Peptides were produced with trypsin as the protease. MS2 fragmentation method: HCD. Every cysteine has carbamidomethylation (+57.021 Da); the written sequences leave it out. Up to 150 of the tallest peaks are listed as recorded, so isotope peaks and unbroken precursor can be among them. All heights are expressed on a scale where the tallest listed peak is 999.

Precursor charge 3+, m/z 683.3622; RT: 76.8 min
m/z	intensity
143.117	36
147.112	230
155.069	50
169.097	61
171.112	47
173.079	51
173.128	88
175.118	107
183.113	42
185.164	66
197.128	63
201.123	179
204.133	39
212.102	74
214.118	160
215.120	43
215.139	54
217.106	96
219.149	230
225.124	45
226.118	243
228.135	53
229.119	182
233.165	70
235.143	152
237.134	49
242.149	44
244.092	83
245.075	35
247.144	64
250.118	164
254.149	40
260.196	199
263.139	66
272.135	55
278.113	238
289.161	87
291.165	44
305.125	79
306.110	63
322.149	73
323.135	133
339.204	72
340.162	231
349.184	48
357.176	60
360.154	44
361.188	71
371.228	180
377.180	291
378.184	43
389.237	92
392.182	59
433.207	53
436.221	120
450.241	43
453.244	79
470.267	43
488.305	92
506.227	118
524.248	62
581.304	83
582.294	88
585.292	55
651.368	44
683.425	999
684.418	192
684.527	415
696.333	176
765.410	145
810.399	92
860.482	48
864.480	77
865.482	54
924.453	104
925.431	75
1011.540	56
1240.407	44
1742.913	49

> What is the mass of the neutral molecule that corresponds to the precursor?
In daltons, 2047.065, from (m/z − 1.00728) × 3.

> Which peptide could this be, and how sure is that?
NPQLQDLDIFVNYVEIK
Assignment confidence: 99%

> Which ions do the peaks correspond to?
377.18,int(VNY)
340.16,b3
147.11,y1
260.20,y2
371.23,y3-H2O
696.33,b6
765.41,y6
323.14,b3-NH3
436.22,b4-NH3
389.24,y3
488.31,y4
581.30,b5
453.24,b4
864.48,y7
212.10,b2
322.15,b3-H2O
339.20,int(PQL)
361.19,int(FVN)
524.25,int(FVNY)
357.18,int(LQD)
392.18,int(YVE)
1011.54,y8
865.48,y7 iso1
651.37,y5
378.18,int(VNY) iso1

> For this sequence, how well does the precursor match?
Theory gives m/z 683.3615; the error is then +1.1 ppm.